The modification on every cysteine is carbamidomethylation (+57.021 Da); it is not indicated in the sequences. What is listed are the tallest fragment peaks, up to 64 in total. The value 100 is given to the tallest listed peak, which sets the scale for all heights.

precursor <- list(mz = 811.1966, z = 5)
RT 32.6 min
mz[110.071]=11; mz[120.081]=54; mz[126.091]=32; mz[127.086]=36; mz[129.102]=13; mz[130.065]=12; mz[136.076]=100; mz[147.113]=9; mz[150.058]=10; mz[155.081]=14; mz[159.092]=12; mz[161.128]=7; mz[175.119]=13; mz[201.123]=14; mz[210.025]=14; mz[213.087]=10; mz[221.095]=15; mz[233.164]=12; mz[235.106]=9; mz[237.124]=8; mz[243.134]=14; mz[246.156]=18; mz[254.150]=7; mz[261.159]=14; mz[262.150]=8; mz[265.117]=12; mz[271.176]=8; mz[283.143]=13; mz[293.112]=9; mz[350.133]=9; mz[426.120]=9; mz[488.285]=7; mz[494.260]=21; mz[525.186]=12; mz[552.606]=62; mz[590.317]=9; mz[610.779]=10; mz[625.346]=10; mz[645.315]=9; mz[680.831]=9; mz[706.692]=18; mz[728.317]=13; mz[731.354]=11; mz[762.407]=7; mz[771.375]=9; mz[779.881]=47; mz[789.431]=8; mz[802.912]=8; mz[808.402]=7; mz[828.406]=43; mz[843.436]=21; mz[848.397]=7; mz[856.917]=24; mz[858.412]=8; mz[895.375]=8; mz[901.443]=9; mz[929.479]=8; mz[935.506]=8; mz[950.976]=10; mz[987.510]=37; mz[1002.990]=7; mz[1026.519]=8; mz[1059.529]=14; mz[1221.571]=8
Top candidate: IFAK(carb)SLEQSEGRPEWVFYEGPPTANGMPGAHHIEAR
How sure: unlikely
Precursor neutral mass: 4050.947 Da
Labelled peaks:
- 175.119: y1
- 246.156: y2
- 488.285: y4
- 625.346: y5
- 762.407: y6
- 987.510: y9
- 494.260: y9^2
- 645.315: y12^2
- 680.831: y13^2
- 731.354: y14^2
- 779.881: y15^2
- 828.406: y16^2
- 552.606: y16^3
- 856.917: y17^2
- 261.159: b2
- 808.402: b14^2
- 901.443: b15^2
- 950.976: b16^2
- 771.375: y15-NH3^2
- 848.397: y17-NH3^2
- 233.164: a2
- 127.086: GP-CO internal
- 155.081: GP internal
- 201.123: SL internal
- 243.134: LE internal
- 265.117: YE-CO internal
- 293.112: YE internal
- 350.133: YEG internal
- 110.071: immonium H
- 120.081: immonium F
- 136.076: immonium Y
- 159.092: immonium W

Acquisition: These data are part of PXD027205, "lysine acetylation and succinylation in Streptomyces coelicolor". Organism of origin: Streptomyces coelicolor. Mycelium from TSB with 50 mM glucose was lysed in urea buffer with deacetylase inhibitors, TCA-precipitated and trypsin-digested. Acetyl- or succinyl-lysine peptides were enriched with antibody beads and run by nanoLC-MS/MS, data-dependent top 20, on a Q Exactive Orbitrap. Experimental condition: strain: M145; material: mycelium cells; medium: TSB with 50 mM glucose; time: log phase, 2 days. The peptides result from digestion with trypsin. Acquired on Q Exactive HF-X with HCD.